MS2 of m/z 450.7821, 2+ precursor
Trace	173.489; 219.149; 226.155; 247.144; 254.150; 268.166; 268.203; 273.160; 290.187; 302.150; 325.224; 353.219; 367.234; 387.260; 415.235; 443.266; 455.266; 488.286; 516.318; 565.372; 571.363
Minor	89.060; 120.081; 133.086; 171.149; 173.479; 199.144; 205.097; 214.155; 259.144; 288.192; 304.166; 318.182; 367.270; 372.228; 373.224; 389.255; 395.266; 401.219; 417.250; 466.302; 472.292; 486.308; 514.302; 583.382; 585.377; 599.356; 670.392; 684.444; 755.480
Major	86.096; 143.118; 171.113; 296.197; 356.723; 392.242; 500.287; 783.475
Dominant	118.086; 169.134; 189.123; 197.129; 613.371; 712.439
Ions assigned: 86.10 Imm-L/I, 118.09 y1, 120.08 Imm-F, 169.13 internal-PV-CO, 171.11 y2-H2O, 171.15 internal-VV-CO, 189.12 y2, 197.13 internal-PV, 199.14 internal-VV, 205.10 b2, 268.17 internal-GIP, 288.19 y3, 290.19 a3, 296.20 internal-PVV, 318.18 b3, 367.23 internal-GIPV, 387.26 y4, 395.27 internal-PVVV, 415.24 b4, 466.30 internal-PVVVA, 486.31 a5, 514.30 b5, 583.38 y6, 585.38 a6, 613.37 b6, 684.44 a7, 712.44 b7, 755.48 a8, 783.48 b8
Call: FGIPVVVAV [very high, 99%]
Calculated monoisotopic mass: 899.5480 Da | Precursor error: +1.8 ppm | Matched intensity: 71% | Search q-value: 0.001 | Residues the ladder does not order: F1-G2

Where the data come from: Sample origin: Homo sapiens. Conditions of this sample: run type: fraction series; strain: SK-N-MC expressing HLA-A*02:01; material: cells; health: Ewing sarcoma; treatment: interferon gamma; dose: 100 IU/mL; time: 24 h; extract: HLA class I peptides (bb7.2 immunoprecipitation); fraction: 3. Measurement was carried out with no protease digestion. Which instrument and fragmentation? Orbitrap Fusion and HCD.